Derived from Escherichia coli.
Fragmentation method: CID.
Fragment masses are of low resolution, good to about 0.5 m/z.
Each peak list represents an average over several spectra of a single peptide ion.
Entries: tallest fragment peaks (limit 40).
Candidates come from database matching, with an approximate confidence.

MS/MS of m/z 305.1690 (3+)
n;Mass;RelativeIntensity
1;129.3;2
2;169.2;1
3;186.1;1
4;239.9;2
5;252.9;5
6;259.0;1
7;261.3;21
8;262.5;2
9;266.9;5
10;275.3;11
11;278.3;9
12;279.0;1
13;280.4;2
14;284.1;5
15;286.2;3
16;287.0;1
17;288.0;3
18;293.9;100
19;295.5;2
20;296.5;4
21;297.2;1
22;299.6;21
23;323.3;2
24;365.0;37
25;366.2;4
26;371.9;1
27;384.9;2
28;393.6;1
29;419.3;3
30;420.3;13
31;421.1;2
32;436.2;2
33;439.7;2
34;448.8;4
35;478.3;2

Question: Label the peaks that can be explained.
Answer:
y2 +M[+15.9949]K: 293.9
b3 +GQH: 323.3
b5 2+ +LL: 275.3
y3 or y6 2+: 365.0

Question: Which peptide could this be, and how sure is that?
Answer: GQHLLAM[+15.9949]K
Confidence: highly likely
Could also be: none in contention

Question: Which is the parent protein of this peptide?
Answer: Universal stress protein E (uspE, P0AAC0), residues 223 to 230.

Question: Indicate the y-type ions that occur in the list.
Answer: y2.

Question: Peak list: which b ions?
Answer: b3 and b5.